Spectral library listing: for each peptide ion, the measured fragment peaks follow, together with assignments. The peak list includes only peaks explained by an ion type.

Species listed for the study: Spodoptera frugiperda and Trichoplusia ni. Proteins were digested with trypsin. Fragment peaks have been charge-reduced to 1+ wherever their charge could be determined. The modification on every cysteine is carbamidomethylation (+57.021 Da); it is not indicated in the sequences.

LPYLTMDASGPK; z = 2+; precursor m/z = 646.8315
136.076	194	Y immonium
155.083	31	GP internal
183.149	162	a2
211.145	165	b2
233.129	368	PY-CO internal
261.124	328	PY internal
301.189	39	y3
374.206	281	b3
388.222	44	y4
459.254	38	y5
574.281	56	y6
590.294	265	y11 2+
705.326	217	y7
806.373	907	y8
919.457	999	y9
1082.521	963	y10
1179.578	60	y11
ID confidence: 99%

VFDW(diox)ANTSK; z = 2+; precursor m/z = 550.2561
120.081	999	F immonium
129.102	191	y1-H2O
130.087	105	y1-NH3
147.113	155	y1
158.092	27	AN-CO internal
186.088	45	AN internal
216.098	41	NT internal
219.149	343	a2
234.145	63	y2
235.107	35	FD-CO internal
247.144	44	b2
263.103	43	FD internal
334.103	70	DW(diox) internal
335.193	97	y3
405.139	45	DW(diox)A internal
432.209	24	y4-NH3
449.236	66	y4
481.171	42	FDW(diox) internal
520.272	62	y5
721.315	47	y6-NH3
738.340	87	y6
835.355	46	y7-H2O
853.368	215	y7
1000.437	88	y8
ID confidence: 90%

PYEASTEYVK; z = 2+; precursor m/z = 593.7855
129.103	68	y1-H2O
130.086	70	y1-NH3
136.076	234	Y immonium
147.113	143	y1
231.097	22	TE internal
233.129	985	a2
246.181	104	y2
261.124	400	b2
265.119	55	YE-CO internal
293.113	99	YE internal
300.119	28	STE-H2O internal
318.130	47	STE internal
364.150	58	YEA internal
389.167	44	EAST internal
390.167	245	b3
394.161	50	TEY internal
409.245	211	y3
461.203	96	b4
481.193	46	STEY internal
538.288	74	y4
548.231	25	b5
631.272	29	b6-H2O
639.335	92	y5
726.368	241	y6
760.315	60	b7-H2O
778.325	71	b7
797.405	519	y7
908.436	159	y8-H2O
926.447	999	y8
941.387	42	b8
1071.503	35	y9-H2O
1089.511	928	y9
1186.564	216	p
ID confidence: 99%

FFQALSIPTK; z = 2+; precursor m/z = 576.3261
120.081	773	F immonium
147.114	43	y1
267.149	620	a2
295.144	92	b2
345.214	999	y3
420.250	76	y8-H2O 2+
458.305	187	y4
545.332	85	y5
658.417	80	y6
729.454	424	y7
840.486	81	y8-NH3
857.507	240	y8
ID confidence: 99%